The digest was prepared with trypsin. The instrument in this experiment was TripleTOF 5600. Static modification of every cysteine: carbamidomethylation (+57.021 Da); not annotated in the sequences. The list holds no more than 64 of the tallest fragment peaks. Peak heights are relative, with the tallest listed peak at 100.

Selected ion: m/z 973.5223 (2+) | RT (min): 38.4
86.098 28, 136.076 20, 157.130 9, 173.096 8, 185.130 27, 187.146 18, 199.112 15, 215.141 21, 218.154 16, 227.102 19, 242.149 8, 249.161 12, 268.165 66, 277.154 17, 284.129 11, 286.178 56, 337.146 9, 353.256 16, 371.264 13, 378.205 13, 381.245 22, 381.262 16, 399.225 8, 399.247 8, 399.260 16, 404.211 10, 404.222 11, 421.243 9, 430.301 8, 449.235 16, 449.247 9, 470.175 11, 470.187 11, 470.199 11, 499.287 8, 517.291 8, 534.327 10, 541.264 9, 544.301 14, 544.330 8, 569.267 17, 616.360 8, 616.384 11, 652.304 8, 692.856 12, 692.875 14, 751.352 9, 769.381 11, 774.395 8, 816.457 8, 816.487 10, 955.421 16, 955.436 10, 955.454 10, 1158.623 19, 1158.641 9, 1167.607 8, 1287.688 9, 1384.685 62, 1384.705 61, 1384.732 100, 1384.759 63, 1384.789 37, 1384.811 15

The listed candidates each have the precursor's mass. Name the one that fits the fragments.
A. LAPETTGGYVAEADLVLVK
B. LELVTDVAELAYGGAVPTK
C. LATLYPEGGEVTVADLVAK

Candidate C.

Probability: 99%
Explained peaks: y2 +AK 218.15 | y4 +LV 430.30 | y6 +AD 616.36 | y8 +TV 816.49 | y12 1158.64 | y13 +E 1287.69 | y14 +P 1384.73 | y14^2 692.88 | y15^2 +Y 774.40 | b2 +LA 185.13 | b3 +T 286.18 | b4 +L 399.26 | b3-18 268.17 | b4-18 381.25 | a4 371.26 | int(TLY) 378.21 | int(VADL) 399.23 | int(PEGGE) 470.19 | imm L/I 86.10 | imm Y 136.08